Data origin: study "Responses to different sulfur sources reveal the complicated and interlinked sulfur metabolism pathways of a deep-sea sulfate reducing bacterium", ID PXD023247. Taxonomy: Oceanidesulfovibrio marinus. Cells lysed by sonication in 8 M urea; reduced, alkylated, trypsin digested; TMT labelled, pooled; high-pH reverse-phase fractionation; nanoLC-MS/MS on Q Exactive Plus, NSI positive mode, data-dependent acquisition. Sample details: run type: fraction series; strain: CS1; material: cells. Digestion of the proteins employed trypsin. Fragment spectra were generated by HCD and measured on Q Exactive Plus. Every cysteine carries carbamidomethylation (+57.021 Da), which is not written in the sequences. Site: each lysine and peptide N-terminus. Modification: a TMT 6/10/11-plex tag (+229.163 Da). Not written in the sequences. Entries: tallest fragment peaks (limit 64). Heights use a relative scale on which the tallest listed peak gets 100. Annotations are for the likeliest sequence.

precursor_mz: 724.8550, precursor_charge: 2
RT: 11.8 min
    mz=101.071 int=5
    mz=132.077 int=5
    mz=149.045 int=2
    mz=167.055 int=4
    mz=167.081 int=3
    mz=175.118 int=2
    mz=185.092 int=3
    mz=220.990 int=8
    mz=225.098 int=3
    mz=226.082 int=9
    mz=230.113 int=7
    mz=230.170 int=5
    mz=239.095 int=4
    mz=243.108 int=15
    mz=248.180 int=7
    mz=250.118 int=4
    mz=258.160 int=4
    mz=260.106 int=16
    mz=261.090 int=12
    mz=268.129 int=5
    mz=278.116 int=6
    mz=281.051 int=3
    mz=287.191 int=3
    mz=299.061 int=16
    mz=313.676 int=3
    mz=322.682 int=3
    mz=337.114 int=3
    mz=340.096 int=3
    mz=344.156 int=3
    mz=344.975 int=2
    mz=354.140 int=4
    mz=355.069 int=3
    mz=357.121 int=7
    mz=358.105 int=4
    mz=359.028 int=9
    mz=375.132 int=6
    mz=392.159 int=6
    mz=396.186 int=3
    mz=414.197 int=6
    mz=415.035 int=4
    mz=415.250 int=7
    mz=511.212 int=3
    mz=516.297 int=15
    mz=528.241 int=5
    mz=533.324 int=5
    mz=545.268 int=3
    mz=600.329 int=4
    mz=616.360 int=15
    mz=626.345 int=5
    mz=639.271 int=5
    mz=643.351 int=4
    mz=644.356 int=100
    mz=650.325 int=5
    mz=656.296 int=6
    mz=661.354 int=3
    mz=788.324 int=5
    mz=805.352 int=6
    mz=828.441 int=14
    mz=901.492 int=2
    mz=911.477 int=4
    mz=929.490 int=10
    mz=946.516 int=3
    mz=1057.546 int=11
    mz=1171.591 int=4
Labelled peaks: immonium Q at 101.071; internal-PS-H2O at 167.081; internal-PS at 185.092; internal-QT at 230.113; tag ion at 230.170; internal-QN at 243.108; y2-H2O at 260.106; y2-NH3 at 261.090; y2 at 278.116; b1 at 287.191; internal-TQN at 344.156; y3-NH3 at 375.132; y3 at 392.159; internal-TQPS at 414.197; b2 at 415.250; b3 at 516.297; internal-PSTQN at 528.241; a4 at 616.360; b4-H2O at 626.345; b4 at 644.356; internal-PSTQNQ at 656.296; y7-NH3 at 788.324; y7 at 805.352; b6 at 828.441; a7 at 901.492; b7-H2O at 911.477; b7 at 929.490; b8 at 1057.546; b9 at 1171.591
Putative peptide: GQTQPSTQNQM [confident]
Calculated monoisotopic mass: 1447.6928 Da | Mass error: +1.8 ppm | Intensity explained: 66% | Organism: Oceanidesulfovibrio marinus | Order taken from the database: P5-S6, Q10-M11